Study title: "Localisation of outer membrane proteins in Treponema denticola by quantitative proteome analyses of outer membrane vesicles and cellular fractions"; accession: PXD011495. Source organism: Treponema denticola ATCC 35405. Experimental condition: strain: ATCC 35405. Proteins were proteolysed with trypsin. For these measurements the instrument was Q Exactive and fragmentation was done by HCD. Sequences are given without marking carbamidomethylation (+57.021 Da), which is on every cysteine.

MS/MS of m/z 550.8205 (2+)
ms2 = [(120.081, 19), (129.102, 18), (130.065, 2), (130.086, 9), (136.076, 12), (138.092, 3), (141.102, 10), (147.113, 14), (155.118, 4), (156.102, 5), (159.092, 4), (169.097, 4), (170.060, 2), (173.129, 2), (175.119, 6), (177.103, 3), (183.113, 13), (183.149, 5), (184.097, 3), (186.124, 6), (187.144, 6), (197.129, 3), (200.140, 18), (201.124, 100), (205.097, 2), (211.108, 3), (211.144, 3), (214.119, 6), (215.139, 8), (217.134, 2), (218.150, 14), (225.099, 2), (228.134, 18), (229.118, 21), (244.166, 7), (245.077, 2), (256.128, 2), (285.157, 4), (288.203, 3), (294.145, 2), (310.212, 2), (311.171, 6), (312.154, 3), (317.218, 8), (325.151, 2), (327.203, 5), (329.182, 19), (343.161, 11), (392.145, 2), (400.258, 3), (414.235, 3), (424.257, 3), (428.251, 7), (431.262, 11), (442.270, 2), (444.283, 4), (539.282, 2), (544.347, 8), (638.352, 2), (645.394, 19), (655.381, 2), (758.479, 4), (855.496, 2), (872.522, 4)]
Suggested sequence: DLNITLNVAK, near certain, 99%
Modifications: none; Molecular formula: C48H85N13O16; Intensity explained: 72%; Bond coverage: 8 of 9; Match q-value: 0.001; Protein: 3-hydroxyacid dehydrogenase family protein (TDE_1000, Q73P00); Protein positions: 244-253; Measured neutral mass: 1099.626 Da; Residues whose order the peaks leave open: D1-L2
Peak annotations:
ion	m/z
y1-H2O	129.102
y1-NH3	130.086
y1	147.113
internal-NV-CO	186.124
internal-IT-CO	187.144
internal-IT-H2O	197.129
y2-H2O	200.140
a2	201.124
b2-H2O	211.108
internal-NV	214.119
internal-IT	215.139
y2	218.150
internal-LN	228.134
b2	229.118
internal-NVA	285.157
internal-NIT-H2O	311.171
y3	317.218
b3-H2O	325.151
internal-LNV	327.203
internal-NIT	329.182
b3	343.161
y4-NH3	414.235
y8-NH3 2+	428.251
y4	431.262
internal-LNIT	442.270
b5-H2O	539.282
y5	544.347
y6	645.394
y7	758.479
y8-NH3	855.496
y8	872.522